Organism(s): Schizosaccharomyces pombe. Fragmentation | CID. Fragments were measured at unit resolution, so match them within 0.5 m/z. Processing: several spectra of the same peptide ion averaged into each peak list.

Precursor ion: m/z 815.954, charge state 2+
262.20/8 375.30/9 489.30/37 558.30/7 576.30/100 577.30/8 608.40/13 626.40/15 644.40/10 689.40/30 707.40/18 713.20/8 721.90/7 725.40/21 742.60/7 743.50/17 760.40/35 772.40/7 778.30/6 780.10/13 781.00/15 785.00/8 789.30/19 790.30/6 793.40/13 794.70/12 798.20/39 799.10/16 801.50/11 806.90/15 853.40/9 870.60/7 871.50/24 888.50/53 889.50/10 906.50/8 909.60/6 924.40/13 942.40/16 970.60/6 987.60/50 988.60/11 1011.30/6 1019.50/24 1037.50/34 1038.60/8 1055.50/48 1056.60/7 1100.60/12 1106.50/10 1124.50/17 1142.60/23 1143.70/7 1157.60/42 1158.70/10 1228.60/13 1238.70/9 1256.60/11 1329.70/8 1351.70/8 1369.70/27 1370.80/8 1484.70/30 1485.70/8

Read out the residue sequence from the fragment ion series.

The precursor at m/z 815.954 with charge 2+ has a neutral mass of 1629.893 Da.

Reading the y ions from the C-terminus, with water plus a proton (19.018) as the start:
y2 262.20: +243.18 = a gap (could be D + K/Q, or E + N, or G + W, or R + S, in either order)
y3 375.30: +113.10 = L/I
y4 489.30: +114.00 = N
y5 576.30: +87.00 = S
y6 689.40: +113.10 = L/I
y7 760.40: +71.00 = A
y8 888.50: +128.10 = K/Q
y9 987.60: +99.10 = V
y10 1100.60: +113.00 = L/I
y11 1157.60: +57.00 = G
y12 1228.60: +71.00 = A
y13 1329.70: +101.10 = T
Last y ion to whole peptide (MH+): 301.20 = a gap (could be D + W, in either order)

b series (read from the N-terminus; start 1.007, a proton):
b ion 644.40: +643.39 = a gap (residues unknown)
b ion 743.50: +99.10 = V
b ion 871.50: +128.00 = K/Q
b ion 942.40: +70.90 = A
b ion 1055.50: +113.10 = L/I
b ion 1142.60: +87.10 = S
b ion 1256.60: +114.00 = N
b ion 1369.70: +113.10 = L/I
b ion 1484.70: +115.00 = D
End of the b ladder to MH+ - H2O: 128.19 = K/Q

These singly charged ions give only part of the sequence: [301.20 Da]TAGLV(K/Q)ALSNLD(K/Q). Read L as L or I.

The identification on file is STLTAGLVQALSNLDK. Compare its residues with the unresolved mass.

The gap of 301.20 is STL, calculated 301.164.
Its calculated mass is 1629.894 Da, and the precursor gives 1629.893.

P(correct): 0.99
What each peak is: {"262.20": "y2", "375.30": "y3", "489.30": "y4", "576.30": "y5", "689.40": "y6", "760.40": "y7", "888.50": "y8", "987.60": "y9", "1100.60": "y10", "1157.60": "y11", "1228.60": "y12", "1329.70": "y13", "721.90": "y14++", "772.40": "y15++", "644.40": "b7", "743.50": "b8", "871.50": "b9", "942.40": "b10", "1055.50": "b11", "1142.60": "b12", "1256.60": "b13", "1369.70": "b14", "1484.70": "b15", "558.30": "y5-H2O", "870.60": "y8-H2O", "970.60": "y9-NH3", "626.40": "b7-H2O", "725.40": "b8-H2O", "853.40": "b9-H2O", "1037.50": "b11-H2O", "1238.70": "b13-H2O", "1351.70": "b14-H2O", "806.90": "prec-H2O++", "577.30": "y5 iso1", "889.50": "y8 iso1", "988.60": "y9 iso1", "1056.60": "b11 iso1", "1143.70": "b12 iso1", "1158.70": "y11 iso1", "1370.80": "b14 iso1", "1485.70": "b15 iso1"}